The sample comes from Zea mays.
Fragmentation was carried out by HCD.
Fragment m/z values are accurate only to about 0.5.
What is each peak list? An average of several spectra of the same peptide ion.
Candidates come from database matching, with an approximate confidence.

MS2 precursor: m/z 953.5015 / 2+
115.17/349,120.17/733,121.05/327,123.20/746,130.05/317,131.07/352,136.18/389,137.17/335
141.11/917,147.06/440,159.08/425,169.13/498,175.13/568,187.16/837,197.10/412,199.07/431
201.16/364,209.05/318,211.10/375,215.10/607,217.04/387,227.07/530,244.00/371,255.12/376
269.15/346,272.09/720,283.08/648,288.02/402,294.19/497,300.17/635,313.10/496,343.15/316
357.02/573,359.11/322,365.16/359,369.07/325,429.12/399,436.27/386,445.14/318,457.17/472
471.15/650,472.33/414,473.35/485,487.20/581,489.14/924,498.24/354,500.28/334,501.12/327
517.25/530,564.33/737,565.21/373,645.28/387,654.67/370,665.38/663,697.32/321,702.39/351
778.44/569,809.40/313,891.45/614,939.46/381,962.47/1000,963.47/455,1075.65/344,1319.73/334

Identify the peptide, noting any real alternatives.
LWSEADEIALLTGAAAFK
Estimated confidence: 99%

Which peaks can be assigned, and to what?
y1 147.06
y2 294.19
y3 365.16
y4 436.27
y6 564.33
y7 665.38
y8 778.44
y9 891.45
y10 962.47
y11 1075.65
y13 1319.73
b2 300.17
b6 702.39
b4-H2O 498.24
a2 272.09
a3 359.11
Imm-F 120.17
Imm-W 159.08
y10 isotope 963.47